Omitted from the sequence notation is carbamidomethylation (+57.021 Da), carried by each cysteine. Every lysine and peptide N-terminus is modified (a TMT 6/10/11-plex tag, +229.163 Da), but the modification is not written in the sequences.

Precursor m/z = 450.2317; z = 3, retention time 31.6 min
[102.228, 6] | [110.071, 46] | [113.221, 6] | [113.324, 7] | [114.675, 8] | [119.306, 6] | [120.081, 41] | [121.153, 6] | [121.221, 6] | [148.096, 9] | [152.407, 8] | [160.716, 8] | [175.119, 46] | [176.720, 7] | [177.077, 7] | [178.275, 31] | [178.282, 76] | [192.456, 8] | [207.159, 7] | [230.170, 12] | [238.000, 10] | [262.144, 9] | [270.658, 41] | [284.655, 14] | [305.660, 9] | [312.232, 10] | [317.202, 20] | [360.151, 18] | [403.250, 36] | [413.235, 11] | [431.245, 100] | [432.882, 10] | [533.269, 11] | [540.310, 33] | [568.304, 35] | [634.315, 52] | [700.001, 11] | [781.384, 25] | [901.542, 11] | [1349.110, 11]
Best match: SNHFTGVSDR
How sure: almost certain
Modified residues: only the fixed ones; Calculated mass: 1347.6734 Da; Precursor mass error: -0.1 ppm; Bond coverage: 6 of 9; Observed mass: 1347.673 Da
Ions assigned: Imm-H = 110.071, Imm-F = 120.081, y1 = 175.119, cleaved tag = 230.170, b3(2+) = 284.655, b1 = 317.202, y3-NH3 = 360.151, a2 = 403.250, b2-H2O = 413.235, b2 = 431.245, y5 = 533.269, a3 = 540.310, b3 = 568.304, y6 = 634.315, y7 = 781.384

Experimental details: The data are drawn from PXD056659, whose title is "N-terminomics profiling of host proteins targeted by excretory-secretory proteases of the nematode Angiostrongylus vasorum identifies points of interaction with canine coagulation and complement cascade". The study covers Canis lupus familiaris and Angiostrongylus vasorum. Recorded for this sample: material: serum; health: healthy; tmt channels: Angiostrongylus vasorum ESP-treated and PBS control, 5 dogs each; extract: post-polymer N-terminal peptides (TAILS). Cleavage enzyme: trypsin. Fragment spectra were generated by HCD and measured on Orbitrap Fusion Lumos.